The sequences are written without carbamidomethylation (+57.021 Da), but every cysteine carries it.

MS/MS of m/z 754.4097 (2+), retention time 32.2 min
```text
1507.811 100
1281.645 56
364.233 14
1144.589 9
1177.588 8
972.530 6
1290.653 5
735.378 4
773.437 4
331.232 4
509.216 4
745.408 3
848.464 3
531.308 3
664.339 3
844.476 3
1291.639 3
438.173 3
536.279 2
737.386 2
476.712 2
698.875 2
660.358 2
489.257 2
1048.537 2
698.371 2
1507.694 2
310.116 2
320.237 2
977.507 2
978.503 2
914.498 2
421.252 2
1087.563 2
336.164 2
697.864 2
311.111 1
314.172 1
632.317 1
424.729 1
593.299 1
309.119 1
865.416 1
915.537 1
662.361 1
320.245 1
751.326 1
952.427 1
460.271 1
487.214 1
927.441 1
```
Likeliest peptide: LLHGDGAAIEAELAK
Reliability: very strong
Modified residues: none
Calculated monoisotopic mass: 1506.8042 Da
Precursor error: +0.4 ppm
Explained intensity: 89%
Cleavages seen: 13 of 14
Protein: Phosphate acyltransferase (plsX, Q9A8I5)
Measured neutral mass: 1506.805 Da
Peptide ends: one end was not made by the enzyme
Ions assigned: [(310.116, "internal HGD"), (314.172, "internal AIE"), (331.232, "y3"), (364.233, "b3"), (421.252, "b4"), (424.729, "b9(2+)"), (460.271, "y4"), (489.257, "b10(2+)"), (531.308, "y5"), (536.279, "b5"), (593.299, "b6"), (632.317, "y13-H2O(2+)"), (660.358, "y6"), (664.339, "b7"), (697.864, "y14(2+)"), (698.371, "y14(2+) 13C"), (698.875, "y14(2+) 13C2"), (735.378, "b8"), (745.408, "precursor-H2O(2+)"), (773.437, "y7"), (844.476, "y8"), (848.464, "b9"), (972.530, "y10"), (977.507, "b10"), (978.503, "b10 13C"), (1048.537, "b11"), (1087.563, "y11"), (1144.589, "y12"), (1177.588, "b12"), (1281.645, "y13"), (1290.653, "b13"), (1507.811, "precursor")]

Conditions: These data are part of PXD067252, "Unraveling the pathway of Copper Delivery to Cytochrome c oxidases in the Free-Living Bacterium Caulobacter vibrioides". Organism of origin: Caulobacter vibrioides NA1000. The enzyme used for digestion was trypsin. The instrument in this experiment was timsTOF Pro.